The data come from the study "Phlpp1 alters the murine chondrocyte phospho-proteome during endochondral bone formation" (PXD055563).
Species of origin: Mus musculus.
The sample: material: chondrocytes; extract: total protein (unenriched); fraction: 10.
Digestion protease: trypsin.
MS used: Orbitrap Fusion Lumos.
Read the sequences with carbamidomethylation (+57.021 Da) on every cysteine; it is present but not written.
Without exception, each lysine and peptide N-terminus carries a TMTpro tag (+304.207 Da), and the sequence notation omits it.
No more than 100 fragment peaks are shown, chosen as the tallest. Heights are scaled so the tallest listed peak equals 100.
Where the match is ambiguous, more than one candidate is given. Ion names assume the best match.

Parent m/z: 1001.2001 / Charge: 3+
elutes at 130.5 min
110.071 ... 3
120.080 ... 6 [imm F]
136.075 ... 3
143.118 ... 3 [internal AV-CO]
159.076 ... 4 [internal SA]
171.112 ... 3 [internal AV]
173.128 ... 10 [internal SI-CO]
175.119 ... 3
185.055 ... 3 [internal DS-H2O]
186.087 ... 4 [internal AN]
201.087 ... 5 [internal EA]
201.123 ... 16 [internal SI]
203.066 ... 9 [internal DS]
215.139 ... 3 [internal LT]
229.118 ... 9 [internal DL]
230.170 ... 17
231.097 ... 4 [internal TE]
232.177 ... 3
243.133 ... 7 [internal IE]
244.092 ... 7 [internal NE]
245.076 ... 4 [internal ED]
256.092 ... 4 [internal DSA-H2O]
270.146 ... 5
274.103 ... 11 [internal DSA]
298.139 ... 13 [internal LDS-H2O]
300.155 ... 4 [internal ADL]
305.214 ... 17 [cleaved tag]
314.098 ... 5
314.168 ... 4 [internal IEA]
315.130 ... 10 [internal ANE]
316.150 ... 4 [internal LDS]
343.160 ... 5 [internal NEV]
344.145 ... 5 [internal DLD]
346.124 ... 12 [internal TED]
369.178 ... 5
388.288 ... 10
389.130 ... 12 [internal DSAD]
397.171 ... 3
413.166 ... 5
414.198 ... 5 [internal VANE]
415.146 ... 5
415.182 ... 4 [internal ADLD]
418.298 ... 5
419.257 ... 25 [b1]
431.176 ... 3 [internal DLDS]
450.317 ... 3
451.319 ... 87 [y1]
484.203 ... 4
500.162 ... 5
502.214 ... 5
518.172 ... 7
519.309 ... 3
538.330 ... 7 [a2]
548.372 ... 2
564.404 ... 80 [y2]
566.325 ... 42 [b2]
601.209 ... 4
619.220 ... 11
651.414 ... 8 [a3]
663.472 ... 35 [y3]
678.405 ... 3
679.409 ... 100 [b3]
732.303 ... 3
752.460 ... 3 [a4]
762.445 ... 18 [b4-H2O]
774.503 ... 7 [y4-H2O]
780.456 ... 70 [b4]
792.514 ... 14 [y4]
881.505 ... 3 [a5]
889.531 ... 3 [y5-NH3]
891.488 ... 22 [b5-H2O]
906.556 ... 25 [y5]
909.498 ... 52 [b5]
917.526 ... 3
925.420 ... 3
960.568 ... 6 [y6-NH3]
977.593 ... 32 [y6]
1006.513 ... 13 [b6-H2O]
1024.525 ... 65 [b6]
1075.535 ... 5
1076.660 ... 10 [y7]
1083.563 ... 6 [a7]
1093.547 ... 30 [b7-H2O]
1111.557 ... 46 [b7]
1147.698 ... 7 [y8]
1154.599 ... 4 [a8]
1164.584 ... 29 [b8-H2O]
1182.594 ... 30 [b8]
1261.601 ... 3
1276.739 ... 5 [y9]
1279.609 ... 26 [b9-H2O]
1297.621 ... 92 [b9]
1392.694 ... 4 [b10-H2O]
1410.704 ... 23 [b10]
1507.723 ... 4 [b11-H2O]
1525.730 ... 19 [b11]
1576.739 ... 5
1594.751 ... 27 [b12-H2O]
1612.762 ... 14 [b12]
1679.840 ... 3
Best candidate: NFLTEDSADLDSIEAVANEVLK
Confidence in the match: secure
Calculated mass: 3000.5789 Da; Share of listed intensity explained: 90%; Bonds covered: 21 of 21; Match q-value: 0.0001; Taxon: Mus musculus; Measured neutral mass: 3000.578 Da; Residues the ladder does not order: none